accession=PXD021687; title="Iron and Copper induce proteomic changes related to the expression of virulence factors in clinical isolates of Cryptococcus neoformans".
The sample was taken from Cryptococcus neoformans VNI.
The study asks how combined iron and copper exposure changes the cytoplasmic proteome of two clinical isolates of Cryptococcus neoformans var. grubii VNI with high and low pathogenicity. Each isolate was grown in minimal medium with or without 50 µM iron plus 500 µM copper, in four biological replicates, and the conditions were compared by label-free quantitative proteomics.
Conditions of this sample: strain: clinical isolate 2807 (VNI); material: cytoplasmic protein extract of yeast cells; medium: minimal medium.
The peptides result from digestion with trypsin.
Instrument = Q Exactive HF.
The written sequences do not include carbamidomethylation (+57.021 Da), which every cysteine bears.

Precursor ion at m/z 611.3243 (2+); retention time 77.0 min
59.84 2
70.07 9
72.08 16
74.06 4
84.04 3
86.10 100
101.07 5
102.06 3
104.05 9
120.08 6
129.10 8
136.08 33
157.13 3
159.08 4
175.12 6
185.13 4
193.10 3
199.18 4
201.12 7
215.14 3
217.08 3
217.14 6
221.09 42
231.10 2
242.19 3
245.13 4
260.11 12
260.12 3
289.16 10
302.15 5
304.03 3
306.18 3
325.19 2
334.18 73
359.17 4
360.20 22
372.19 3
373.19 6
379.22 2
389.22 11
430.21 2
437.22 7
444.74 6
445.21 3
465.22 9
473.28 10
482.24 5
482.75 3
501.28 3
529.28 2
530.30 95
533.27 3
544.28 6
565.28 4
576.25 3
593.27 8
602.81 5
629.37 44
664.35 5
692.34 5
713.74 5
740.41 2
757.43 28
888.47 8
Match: YGLMQVGLANR
Probability: 99%
Also possible: n/a
Elemental formula: C53H88N16O15S | Calculated monoisotopic mass: 1220.6336 Da | Error: +0.4 ppm | Share of listed intensity explained: 84% | Bonds covered: 8 of 10 | Source protein: Delta-aminolevulinic acid dehydratase (CNAG_00345, J9VIS9) | Measured neutral mass: 1220.634 Da | Order not fixed by the main ion series: Y1-G2, A9-N10
Peak labels: {"y1": 175.12, "y3": 360.20, "y4": 473.28, "y5": 530.30, "y6": 629.37, "y7": 757.43, "y7 2+": 379.22, "y8": 888.47, "y8 2+": 444.74, "y9 2+": 501.28, "b2": 221.09, "b3": 334.18, "b4": 465.22, "b5": 593.27, "b6": 692.34, "y7-NH3": 740.41, "b5-NH3": 576.25, "a2": 193.10, "a3": 306.18, "a4": 437.22, "a5": 565.28, "a6": 664.35, "precursor-NH3 2+": 602.81, "LA-CO internal": 157.13, "LA internal": 185.13, "LM-CO internal": 217.14, "LM internal": 245.13, "MQ internal": 260.11, "GLM internal": 302.15, "MQV internal": 359.17, "LMQ internal": 373.19, "GLMQ internal": 430.21, "imm. V": 72.08, "imm. Q-NH3": 84.04, "imm. L/I": 86.10, "imm. Q": 101.07, "imm. M": 104.05, "imm. Y": 136.08}